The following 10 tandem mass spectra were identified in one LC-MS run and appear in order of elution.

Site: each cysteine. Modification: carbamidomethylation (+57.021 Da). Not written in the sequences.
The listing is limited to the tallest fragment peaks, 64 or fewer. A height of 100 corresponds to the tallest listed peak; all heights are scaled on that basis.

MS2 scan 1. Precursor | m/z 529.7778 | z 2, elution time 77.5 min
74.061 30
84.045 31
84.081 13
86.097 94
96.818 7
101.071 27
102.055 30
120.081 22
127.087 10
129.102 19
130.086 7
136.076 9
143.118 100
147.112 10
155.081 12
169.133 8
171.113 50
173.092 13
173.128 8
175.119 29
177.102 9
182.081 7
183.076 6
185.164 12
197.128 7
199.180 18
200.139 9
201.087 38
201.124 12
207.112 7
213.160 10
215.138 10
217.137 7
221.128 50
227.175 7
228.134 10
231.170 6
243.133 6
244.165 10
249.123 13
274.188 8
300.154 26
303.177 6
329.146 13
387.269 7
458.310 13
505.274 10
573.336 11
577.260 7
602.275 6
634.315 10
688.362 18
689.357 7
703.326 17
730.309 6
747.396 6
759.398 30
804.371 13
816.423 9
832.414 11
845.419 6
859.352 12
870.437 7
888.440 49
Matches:
  AVEADDALVR: near certain
Measured neutral mass: 1057.541 Da
Ions assigned: 175.12 is y1, 274.19 is y2, 387.27 is y3, 458.31 is y4, 573.34 is y5, 688.36 is y6, 759.40 is y7, 888.44 is y8, 171.11 is b2, 300.15 is b3, 870.44 is y8-H2O, 143.12 is a2, 173.09 is internal EA-CO, 183.08 is internal EA-H2O, 185.16 is internal LV-CO, 201.09 is internal EA, 213.16 is internal LV, 84.05 is E-H2O immonium, 86.10 is L/I immonium, 102.06 is E immonium

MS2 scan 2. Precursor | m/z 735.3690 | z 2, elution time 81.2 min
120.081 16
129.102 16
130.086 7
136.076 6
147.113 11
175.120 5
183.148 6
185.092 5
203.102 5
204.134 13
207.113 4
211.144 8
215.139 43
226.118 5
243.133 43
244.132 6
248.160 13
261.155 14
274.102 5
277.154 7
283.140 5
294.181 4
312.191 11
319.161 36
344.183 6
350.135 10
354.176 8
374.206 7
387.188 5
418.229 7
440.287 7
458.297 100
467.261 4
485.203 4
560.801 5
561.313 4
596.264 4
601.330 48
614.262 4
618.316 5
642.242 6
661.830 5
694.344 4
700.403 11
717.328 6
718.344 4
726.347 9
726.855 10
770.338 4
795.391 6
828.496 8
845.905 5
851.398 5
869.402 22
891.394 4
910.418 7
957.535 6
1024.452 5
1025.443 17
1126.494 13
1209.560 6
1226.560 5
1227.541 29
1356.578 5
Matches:
  FSDYEKVPGSVNK: near certain
Measured neutral mass: 1468.723 Da
Ions assigned: 147.11 is y1, 261.16 is y2, 601.33 is y6, 700.40 is y7, 828.50 is y8, 957.54 is y9, 560.80 is y10^2, 618.32 is y11^2, 661.83 is y12^2, 350.14 is b3, 642.24 is b5, 770.34 is b6, 869.40 is b7, 129.10 is y1-H2O, 130.09 is y1-NH3, 244.13 is y2-NH3, 851.40 is b7-H2O, 207.11 is a2, 726.86 is precursor-NH3^2, 120.08 is F immonium, 136.08 is Y immonium

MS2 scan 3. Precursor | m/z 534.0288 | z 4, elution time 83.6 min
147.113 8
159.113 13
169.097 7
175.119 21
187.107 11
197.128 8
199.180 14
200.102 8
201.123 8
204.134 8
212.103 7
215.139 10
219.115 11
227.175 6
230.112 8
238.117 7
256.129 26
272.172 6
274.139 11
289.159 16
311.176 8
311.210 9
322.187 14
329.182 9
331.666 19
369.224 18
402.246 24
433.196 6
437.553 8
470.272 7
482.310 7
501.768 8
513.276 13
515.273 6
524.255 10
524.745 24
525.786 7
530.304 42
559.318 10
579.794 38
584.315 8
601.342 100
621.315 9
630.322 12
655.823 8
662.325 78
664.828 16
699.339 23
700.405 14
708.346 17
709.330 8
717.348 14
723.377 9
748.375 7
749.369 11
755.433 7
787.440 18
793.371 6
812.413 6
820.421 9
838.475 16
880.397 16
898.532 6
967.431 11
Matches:
  KPGKPM[Oxidation]LSSTDTSSVAQLNR: very likely
Measured neutral mass: 2132.086 Da
Ions assigned: 175.12 is y1, 289.16 is y2, 402.25 is y3, 530.30 is y4, 601.34 is y5, 700.41 is y6, 787.44 is y7, 579.79 is b11^2, 630.32 is b12^2, 717.35 is b14^2, 513.28 is y4-NH3, 584.32 is y5-NH3, 621.32 is b12-H2O^2, 664.83 is b13-H2O^2, 708.35 is b14-H2O^2, 256.13 is internal SSV-H2O, 274.14 is internal SSV

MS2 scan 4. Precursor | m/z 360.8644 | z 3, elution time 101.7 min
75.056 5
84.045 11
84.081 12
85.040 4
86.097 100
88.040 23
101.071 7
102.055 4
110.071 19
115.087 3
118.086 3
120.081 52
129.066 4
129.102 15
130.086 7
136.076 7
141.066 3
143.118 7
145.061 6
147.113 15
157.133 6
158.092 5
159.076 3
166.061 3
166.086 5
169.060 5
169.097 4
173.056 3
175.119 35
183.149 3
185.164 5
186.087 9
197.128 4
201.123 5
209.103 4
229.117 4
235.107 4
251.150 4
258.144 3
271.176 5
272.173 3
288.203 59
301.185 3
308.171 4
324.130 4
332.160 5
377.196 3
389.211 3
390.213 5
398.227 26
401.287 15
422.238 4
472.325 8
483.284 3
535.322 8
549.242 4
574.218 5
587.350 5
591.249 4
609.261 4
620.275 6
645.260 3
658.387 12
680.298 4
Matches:
  DGIHADALLR: near certain
Measured neutral mass: 1079.571 Da
Ions assigned: 175.12 is y1, 288.20 is y2, 401.29 is y3, 472.33 is y4, 587.35 is y5, 658.39 is y6, 398.23 is y7^2, 483.28 is y9^2, 173.06 is b2, 609.26 is b6, 680.30 is b7, 158.09 is y1-NH3, 271.18 is y2-NH3, 591.25 is b6-H2O, 88.04 is a1, 145.06 is a2, 258.14 is a3, 209.10 is internal HA, 251.15 is internal IH, 308.17 is internal GIH, 324.13 is internal HAD, 86.10 is L/I immonium, 110.07 is H immonium

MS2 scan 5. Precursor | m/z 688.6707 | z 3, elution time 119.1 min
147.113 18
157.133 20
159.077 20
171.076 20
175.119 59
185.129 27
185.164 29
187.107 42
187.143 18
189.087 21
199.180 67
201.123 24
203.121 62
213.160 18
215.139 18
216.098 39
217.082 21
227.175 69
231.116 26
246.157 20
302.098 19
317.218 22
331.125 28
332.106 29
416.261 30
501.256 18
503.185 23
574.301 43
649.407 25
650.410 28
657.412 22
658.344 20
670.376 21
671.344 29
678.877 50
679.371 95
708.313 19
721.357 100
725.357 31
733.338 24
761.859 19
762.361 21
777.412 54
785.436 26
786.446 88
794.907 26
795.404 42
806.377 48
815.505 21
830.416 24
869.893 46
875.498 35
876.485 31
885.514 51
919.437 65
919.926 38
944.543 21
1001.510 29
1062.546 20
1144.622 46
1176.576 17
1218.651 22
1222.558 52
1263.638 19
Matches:
  LLVTDGKDPQTYNNWSGR: very likely
Measured neutral mass: 2062.990 Da
Ions assigned: 175.12 is y1, 733.34 is y6, 1222.56 is y10, 761.86 is y13^2, 869.89 is y15^2, 227.18 is b2, 199.18 is a2, 762.36 is y13^2 isotope

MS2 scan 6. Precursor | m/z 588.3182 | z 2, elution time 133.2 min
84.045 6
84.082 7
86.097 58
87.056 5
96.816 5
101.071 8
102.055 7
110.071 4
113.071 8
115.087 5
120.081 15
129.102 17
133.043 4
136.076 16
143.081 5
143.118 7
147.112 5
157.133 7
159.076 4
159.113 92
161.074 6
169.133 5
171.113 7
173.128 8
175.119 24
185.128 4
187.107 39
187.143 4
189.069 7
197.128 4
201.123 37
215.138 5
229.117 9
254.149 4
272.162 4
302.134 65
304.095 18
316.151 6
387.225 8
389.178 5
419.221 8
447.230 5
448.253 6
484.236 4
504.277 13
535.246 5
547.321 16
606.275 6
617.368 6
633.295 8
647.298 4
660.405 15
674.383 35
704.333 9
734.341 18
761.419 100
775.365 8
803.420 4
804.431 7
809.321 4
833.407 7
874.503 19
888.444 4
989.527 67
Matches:
  SVDISGLSIER: near certain
Measured neutral mass: 1174.622 Da
Ions assigned: 175.12 is y1, 504.28 is y4, 617.37 is y5, 674.38 is y6, 761.42 is y7, 874.50 is y8, 989.53 is y9, 187.11 is b2, 302.13 is b3, 484.24 is b5-H2O, 159.11 is a2, 143.12 is internal GL-CO, 171.11 is internal GL, 173.13 is internal IS-CO, 201.12 is internal IS, 229.12 is internal DI, 316.15 is internal DIS, 84.05 is E-H2O immonium, 86.10 is L/I immonium, 102.06 is E immonium
Likely interfering peptide: GMDITIVTTAR [z=2] - 189.07 is b2, 304.10 is b3, 448.25 is y4, 547.32 is y5, 660.41 is y6

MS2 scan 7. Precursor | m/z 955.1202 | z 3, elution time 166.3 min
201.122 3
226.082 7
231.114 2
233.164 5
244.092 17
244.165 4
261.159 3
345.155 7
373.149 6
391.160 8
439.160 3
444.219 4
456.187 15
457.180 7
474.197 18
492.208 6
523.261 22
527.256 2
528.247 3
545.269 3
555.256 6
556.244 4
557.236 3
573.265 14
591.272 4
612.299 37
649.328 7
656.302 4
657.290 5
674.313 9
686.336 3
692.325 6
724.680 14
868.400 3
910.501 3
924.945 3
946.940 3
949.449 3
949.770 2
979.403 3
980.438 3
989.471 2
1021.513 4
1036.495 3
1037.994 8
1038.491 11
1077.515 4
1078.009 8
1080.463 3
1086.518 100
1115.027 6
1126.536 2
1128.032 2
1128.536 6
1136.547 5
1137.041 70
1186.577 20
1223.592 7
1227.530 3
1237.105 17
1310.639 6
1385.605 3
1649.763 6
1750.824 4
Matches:
  ENFTVTPPEIALNEGDDRINDGQYR: near certain
Measured neutral mass: 2862.339 Da
Ions assigned: 523.26 is y4, 1021.51 is y8, 1136.55 is y9, 868.40 is y15^2, 924.95 is y16^2, 989.47 is y17^2, 1037.99 is y18^2, 1086.52 is y19^2, 1137.04 is y20^2, 1186.58 is y21^2, 1237.11 is y22^2, 1310.64 is y23^2, 244.09 is b2, 391.16 is b3, 492.21 is b4, 591.27 is b5, 692.33 is b6, 1077.52 is y19-H2O^2, 1078.01 is y19-NH3^2, 1128.03 is y20-H2O^2, 226.08 is b2-H2O, 373.15 is b3-H2O, 474.20 is b4-H2O, 573.27 is b5-H2O, 674.31 is b6-H2O, 949.45 is precursor-NH3^3, 201.12 is internal TV, 1038.49 is y18^2 isotope, 1128.54 is y20-H2O^2 isotope

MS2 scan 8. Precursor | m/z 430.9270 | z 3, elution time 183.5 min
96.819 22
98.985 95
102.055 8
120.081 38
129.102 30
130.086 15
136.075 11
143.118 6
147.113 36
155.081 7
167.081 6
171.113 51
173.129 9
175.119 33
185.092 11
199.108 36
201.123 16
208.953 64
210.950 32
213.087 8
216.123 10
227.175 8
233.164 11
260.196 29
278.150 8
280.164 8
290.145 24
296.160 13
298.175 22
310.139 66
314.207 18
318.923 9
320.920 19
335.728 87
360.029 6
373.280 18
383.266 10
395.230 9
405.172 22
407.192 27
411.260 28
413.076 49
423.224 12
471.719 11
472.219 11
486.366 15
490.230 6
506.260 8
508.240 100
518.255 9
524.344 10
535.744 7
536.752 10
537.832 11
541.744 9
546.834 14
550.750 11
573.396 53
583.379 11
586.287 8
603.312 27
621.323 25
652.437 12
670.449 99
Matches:
  TPPPDLPSLLLK: near certain
Measured neutral mass: 1289.759 Da
Ions assigned: 147.11 is y1, 260.20 is y2, 373.28 is y3, 486.37 is y4, 573.40 is y5, 670.45 is y6, 335.73 is y6^2, 546.83 is y10^2, 199.11 is b2, 296.16 is b3, 508.24 is b5, 621.32 is b6, 129.10 is y1-H2O, 130.09 is y1-NH3, 652.44 is y6-H2O, 383.27 is y7-H2O^2, 537.83 is y10-H2O^2, 278.15 is b3-H2O, 490.23 is b5-H2O, 603.31 is b6-H2O, 171.11 is a2, 167.08 is internal PS-H2O, 173.13 is internal SL-CO, 185.09 is internal PS, 201.12 is internal SL, 213.09 is internal PD, 227.18 is internal LL, 280.16 is internal LPS-H2O, 298.18 is internal LPS, 310.14 is internal PPD, 314.21 is internal SLL, 407.19 is internal PPPD, 411.26 is internal LPSL, 423.22 is internal PPDL, 524.34 is internal PSLLL

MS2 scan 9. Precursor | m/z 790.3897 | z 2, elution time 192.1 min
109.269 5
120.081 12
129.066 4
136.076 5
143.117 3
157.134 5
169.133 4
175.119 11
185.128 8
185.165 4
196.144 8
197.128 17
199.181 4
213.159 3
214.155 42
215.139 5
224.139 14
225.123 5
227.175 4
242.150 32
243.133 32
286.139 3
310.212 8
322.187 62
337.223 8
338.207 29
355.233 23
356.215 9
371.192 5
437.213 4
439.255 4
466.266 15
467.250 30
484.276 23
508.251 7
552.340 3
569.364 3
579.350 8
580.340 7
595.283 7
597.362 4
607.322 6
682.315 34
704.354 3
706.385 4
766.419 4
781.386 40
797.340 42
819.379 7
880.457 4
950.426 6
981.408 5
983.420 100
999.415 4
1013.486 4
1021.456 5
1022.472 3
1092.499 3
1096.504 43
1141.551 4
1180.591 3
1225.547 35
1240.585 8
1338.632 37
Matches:
  QLLEIWDSSADFR: near certain
Measured neutral mass: 1578.765 Da
Ions assigned: 175.12 is y1, 322.19 is y2, 437.21 is y3, 508.25 is y4, 595.28 is y5, 682.32 is y6, 797.34 is y7, 983.42 is y8, 1096.50 is y9, 1225.55 is y10, 1338.63 is y11, 242.15 is b2, 355.23 is b3, 484.28 is b4, 597.36 is b5, 224.14 is b2-H2O, 225.12 is b2-NH3, 337.22 is b3-H2O, 338.21 is b3-NH3, 466.27 is b4-H2O, 467.25 is b4-NH3, 579.35 is b5-H2O, 766.42 is b6-NH3, 880.46 is b7-H2O, 1240.59 is b11-H2O, 214.16 is a2, 569.36 is a5, 781.39 is precursor-H2O^2, 199.18 is internal LL-CO, 215.14 is internal LE-CO, 227.18 is internal LL, 243.13 is internal LE, 356.22 is internal LLE, 120.08 is F immonium

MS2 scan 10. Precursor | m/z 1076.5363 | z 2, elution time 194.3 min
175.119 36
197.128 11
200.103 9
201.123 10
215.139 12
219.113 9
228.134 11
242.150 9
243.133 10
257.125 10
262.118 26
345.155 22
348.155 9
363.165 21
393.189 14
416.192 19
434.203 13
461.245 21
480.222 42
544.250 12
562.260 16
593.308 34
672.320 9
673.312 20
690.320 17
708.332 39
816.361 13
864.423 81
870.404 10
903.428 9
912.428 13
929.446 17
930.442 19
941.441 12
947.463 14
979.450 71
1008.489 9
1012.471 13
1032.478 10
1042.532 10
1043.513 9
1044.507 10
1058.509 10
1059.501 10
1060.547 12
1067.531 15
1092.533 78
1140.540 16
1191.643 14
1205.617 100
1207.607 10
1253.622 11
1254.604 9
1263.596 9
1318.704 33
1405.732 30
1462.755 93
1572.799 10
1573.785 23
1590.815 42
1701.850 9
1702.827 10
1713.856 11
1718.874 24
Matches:
  FNTAQQGSILLDGVDISSMR: near certain
Measured neutral mass: 2151.058 Da
Ions assigned: 175.12 is y1, 393.19 is y3, 480.22 is y4, 593.31 is y5, 708.33 is y6, 864.42 is y8, 979.45 is y9, 1092.53 is y10, 1205.62 is y11, 1318.70 is y12, 1405.73 is y13, 1462.76 is y14, 1590.82 is y15, 1718.87 is y16, 262.12 is b2, 363.17 is b3, 434.20 is b4, 562.26 is b5, 690.32 is b6, 947.46 is b9, 1060.55 is b10, 1572.80 is y15-H2O, 1573.79 is y15-NH3, 1701.85 is y16-NH3, 345.16 is b3-H2O, 416.19 is b4-H2O, 544.25 is b5-H2O, 816.36 is b8-H2O, 929.45 is b9-H2O, 1042.53 is b10-H2O, 1043.51 is b10-NH3, 1067.53 is precursor-H2O^2, 200.10 is internal AQ, 201.12 is internal SI, 257.13 is internal QQ, 930.44 is b9-H2O isotope

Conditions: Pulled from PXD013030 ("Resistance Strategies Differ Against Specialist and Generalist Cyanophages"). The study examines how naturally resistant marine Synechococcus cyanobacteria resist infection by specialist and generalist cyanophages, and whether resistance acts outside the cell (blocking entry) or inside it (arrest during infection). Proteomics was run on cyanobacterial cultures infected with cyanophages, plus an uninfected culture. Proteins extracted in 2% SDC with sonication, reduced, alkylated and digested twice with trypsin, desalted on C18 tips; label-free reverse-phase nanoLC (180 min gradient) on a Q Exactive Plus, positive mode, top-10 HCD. The peptides come from proteins digested with trypsin. Fragmentation type: HCD.